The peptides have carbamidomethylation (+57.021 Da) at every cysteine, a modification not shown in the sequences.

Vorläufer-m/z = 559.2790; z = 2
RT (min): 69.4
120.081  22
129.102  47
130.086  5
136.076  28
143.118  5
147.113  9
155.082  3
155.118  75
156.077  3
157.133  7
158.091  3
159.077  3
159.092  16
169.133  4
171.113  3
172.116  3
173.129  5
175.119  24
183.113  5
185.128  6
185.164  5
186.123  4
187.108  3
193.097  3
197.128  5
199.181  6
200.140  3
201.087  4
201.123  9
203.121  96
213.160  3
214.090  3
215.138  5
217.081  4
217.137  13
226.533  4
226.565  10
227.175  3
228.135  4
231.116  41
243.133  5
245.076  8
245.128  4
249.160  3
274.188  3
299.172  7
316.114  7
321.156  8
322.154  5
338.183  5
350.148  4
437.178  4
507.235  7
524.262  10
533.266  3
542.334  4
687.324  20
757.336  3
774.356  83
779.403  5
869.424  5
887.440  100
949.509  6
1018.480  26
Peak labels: 175.12 [y(1) +R]; 338.18 [y(2) +Y]; 524.26 [y(3) +W]; 687.32 [y(4) +Y]; 774.36 [y(5) +S]; 887.44 [y(6) +I]; 1018.48 [y(7) +M]; 231.12 [b(2) +VM]; 158.09 [y(1)-NH3]; 321.16 [y(2)-NH3]; 507.24 [y(3)-NH3]; 757.34 [y(5)-NH3]; 869.42 [y(6)-H2O]; 203.12 [a(2)]; 173.13 [internal-IS-CO]; 183.11 [internal-IS-H2O]; 201.12 [internal-IS]; 322.15 [internal-YW-CO]; 350.15 [internal-YW]; 437.18 [internal-SYW]; 136.08 [imm(Y)]; 159.09 [imm(W)]
Top hit: VMISYWYR (confident, 99%)
Precursor mass error: +0.7 ppm
Explained intensity: 60%
Organism: Fervidobacterium pennivorans
Precursor neutral mass: 1116.543 Da

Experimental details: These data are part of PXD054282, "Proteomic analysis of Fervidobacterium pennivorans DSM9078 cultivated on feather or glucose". Sample source (organism): Fervidobacterium pennivorans DSM 9078. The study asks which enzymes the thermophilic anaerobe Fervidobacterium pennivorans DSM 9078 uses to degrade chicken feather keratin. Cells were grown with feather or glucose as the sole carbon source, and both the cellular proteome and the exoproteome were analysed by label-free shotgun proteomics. Conditions of this sample: strain: DSM 9078; genome: CP003260. Enzymatic digestion was performed using trypsin. The mass spectrometer used for acquisition was Orbitrap Exploris 480.